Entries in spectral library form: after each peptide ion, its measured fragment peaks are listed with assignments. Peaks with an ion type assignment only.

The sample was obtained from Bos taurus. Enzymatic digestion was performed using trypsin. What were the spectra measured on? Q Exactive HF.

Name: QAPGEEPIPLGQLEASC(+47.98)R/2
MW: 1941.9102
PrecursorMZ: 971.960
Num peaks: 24
155.082 11 internal-PG
175.119 40 y1
187.071 4 internal-GE
284.124 30 internal-PGE
326.113 24 y2
413.167 53 internal-PGEE
465.209 10 b5-18
484.181 54 y4
510.220 8 internal-PGEEP
594.252 8 b6-18
595.214 28 y5-18
612.262 5 b6
613.231 9 y5
623.301 29 internal-PGEEPI
638.351 8 internal-PLGQLE
726.302 10 y6
804.388 11 b8-18
822.402 13 b8
911.386 22 y8
1103.519 8 y10-18
1121.522 100 y10
1331.675 21 y12
1442.701 8 b14-17
1743.792 5 y16
Estimated confidence: 90%

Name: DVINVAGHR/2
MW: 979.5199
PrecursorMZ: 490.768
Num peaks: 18
72.081 20 immonium V
86.097 100 immonium L/I
88.040 9 a1
110.072 10 immonium H
175.119 18 y1
185.165 11 internal-VI-28
187.108 59 a2
213.159 7 internal-VI
215.103 40 b2
228.134 17 internal-IN
328.187 6 b3
369.198 15 y3
383.718 12 y7^2
440.237 43 y4
442.228 6 b4
539.305 21 y5
653.348 43 y6
766.430 21 y7
Estimated confidence: 99%

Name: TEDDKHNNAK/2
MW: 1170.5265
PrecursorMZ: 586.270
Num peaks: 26
84.081 35 immonium K-17
110.071 14 immonium H
129.102 89 y1-18
130.086 22 y1-17
147.113 40 y1
203.103 100 a2
218.150 29 y2
231.098 80 b2
332.193 12 y3
346.125 23 b3
413.712 21 y7^2
446.237 39 y4
461.150 16 b4
471.224 52 y8^2
513.217 17 b9^2
526.741 22 y9-18^2
535.744 19 y9^2
577.262 49 p-18^2
577.758 64 p-17^2
583.294 62 y5
708.288 20 b6-18
711.388 24 y6
826.406 20 y7
924.412 16 y8-17
941.443 41 y8
1025.434 15 b9
Estimated confidence: 99%